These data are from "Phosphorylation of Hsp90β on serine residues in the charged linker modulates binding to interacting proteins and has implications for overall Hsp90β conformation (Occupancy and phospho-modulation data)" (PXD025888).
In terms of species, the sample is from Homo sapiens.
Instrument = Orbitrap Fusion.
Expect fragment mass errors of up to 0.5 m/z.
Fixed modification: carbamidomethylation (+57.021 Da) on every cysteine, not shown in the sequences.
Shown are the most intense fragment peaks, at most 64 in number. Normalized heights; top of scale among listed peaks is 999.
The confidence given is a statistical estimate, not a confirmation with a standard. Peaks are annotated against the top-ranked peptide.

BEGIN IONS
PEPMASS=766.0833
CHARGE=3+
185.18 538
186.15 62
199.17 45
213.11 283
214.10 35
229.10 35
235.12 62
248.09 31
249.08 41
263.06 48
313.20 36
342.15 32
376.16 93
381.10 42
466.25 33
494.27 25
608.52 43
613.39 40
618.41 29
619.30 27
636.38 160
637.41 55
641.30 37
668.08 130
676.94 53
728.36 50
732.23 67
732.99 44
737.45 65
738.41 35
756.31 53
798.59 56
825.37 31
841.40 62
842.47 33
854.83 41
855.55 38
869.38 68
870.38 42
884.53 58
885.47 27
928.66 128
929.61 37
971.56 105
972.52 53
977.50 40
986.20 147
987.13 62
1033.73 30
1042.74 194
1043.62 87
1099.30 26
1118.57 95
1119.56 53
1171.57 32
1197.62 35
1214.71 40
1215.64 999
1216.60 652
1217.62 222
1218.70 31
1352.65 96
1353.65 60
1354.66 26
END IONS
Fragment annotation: {"y2 +QR[Label:13C(6)15N(4)]": 313.20, "y5 +PLI": 636.38, "y6 +T": 737.45, "y7 +F": 884.53, "y8 +S": 971.56, "y9 +F": 1118.57, "y10 +P": 1215.64, "y10++": 608.52, "y11 +H": 1352.65, "y11++": 676.94, "y14++ +LDQ": 854.83, "y15++ +F": 928.66, "y16++ +D": 986.20, "y17++ +L": 1042.74, "y18++ +L": 1099.30, "b2 +VL": 213.11, "y5-H2O": 618.41, "y10-H2O": 1197.62, "y11-H2O++": 668.08, "y1 or a2": 185.18, "y5 iso1": 637.41, "y6 iso1": 738.41, "y7 iso1": 885.47, "y8 iso1": 972.52, "y9 iso1": 1119.56, "y10 iso1": 1216.60, "y11 iso1": 1353.65}
Call: VLLDFLDQHPFSFTPLIQR[Label:13C(6)15N(4)]
Certainty: 0.99
Monoisotopic mass: 2295.2291 Da
Precursor error: -0.5 ppm
Share of listed intensity explained: 70%
Backbone bonds with an ion: 13 of 18
Source protein: Importin-11 (IPO11, Q9UI26)
Residues: 276-294
Protein's organism: Homo sapiens
Measured neutral mass: 2295.228 Da